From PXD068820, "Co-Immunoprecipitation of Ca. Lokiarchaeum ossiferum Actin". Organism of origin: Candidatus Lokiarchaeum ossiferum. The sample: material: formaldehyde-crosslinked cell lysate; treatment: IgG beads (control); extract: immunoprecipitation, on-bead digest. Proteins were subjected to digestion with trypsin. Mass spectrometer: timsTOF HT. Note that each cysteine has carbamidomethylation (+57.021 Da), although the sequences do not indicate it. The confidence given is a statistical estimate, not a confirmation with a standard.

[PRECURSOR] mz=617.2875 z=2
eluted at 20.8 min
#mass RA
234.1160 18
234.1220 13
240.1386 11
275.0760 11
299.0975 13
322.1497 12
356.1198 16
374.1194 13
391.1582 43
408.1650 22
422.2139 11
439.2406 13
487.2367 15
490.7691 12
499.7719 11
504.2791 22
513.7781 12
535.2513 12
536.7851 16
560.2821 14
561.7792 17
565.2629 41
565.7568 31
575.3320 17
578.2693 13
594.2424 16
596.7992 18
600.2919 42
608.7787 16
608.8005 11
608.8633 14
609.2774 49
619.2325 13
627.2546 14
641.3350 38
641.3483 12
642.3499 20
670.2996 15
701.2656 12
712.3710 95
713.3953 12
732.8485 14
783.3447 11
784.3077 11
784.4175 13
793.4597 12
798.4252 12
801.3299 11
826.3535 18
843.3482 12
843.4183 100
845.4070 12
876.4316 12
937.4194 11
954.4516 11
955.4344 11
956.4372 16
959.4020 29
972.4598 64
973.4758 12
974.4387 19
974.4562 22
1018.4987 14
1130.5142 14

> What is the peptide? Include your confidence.
- NFEMAHASAQK | high, 99%

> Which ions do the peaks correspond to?
234.1220,a2
391.1582,b3
422.2139,y8++
504.2791,y5
608.7787,precursor-NH3++
641.3350,y6
712.3710,y7
784.3077,b7-NH3
801.3299,b7
843.4183,y8
954.4516,y9-H2O
955.4344,y9-NH3
959.4020,b9
972.4598,y9

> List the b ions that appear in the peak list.
b3, b7 and b9.

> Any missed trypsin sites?
There are none.